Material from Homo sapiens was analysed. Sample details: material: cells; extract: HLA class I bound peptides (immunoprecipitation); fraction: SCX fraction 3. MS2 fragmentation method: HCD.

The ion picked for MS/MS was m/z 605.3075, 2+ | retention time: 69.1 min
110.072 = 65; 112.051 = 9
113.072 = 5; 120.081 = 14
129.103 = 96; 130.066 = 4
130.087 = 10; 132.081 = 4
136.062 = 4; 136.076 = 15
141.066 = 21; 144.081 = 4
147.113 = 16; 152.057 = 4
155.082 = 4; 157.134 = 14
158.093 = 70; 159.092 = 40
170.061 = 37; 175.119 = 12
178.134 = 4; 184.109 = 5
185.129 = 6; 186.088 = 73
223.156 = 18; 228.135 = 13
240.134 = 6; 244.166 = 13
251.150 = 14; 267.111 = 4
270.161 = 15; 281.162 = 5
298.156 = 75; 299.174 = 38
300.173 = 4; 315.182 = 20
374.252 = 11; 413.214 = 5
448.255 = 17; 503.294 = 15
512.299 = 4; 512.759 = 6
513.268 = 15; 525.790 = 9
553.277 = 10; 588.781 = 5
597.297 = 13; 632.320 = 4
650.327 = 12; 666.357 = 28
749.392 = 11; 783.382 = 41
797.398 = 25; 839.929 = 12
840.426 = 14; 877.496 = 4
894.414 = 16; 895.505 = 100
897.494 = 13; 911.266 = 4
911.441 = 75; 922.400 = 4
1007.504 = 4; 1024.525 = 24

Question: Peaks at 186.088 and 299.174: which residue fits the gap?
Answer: It works out to 113.086, which fits leucine or isoleucine (L/I) (residue mass 113.084).

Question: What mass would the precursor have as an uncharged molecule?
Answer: From (m/z − 1.00728) × 2 we get 1208.600 Da.

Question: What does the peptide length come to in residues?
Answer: Number of residues: 10.

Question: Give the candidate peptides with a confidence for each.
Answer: NALNMYEARK, almost certain, 99%

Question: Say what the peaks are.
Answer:
m/z 129.103: y1-H2O
m/z 130.087: y1-NH3
m/z 136.076: Imm-Y
m/z 147.113: y1
m/z 158.093: a2
m/z 186.088: b2
m/z 281.162: b3-H2O
m/z 299.174: b3
m/z 374.252: y3
m/z 413.214: b4
m/z 503.294: y4
m/z 666.357: y5
m/z 797.398: y6
m/z 894.414: y7-NH3
m/z 911.441: y7
m/z 1007.504: y8-NH3
m/z 1024.525: y8

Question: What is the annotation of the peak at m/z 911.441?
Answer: Assignment for m/z 911.441: y7, i.e. the last 7 residues (NMYEARK), charge 1+.

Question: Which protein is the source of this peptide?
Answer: Protein bicaudal C homolog 1 (BICC1, Q9H694), residues 403 to 412.

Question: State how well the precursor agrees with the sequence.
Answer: Theoretical m/z 605.3059; mass error +2.7 ppm.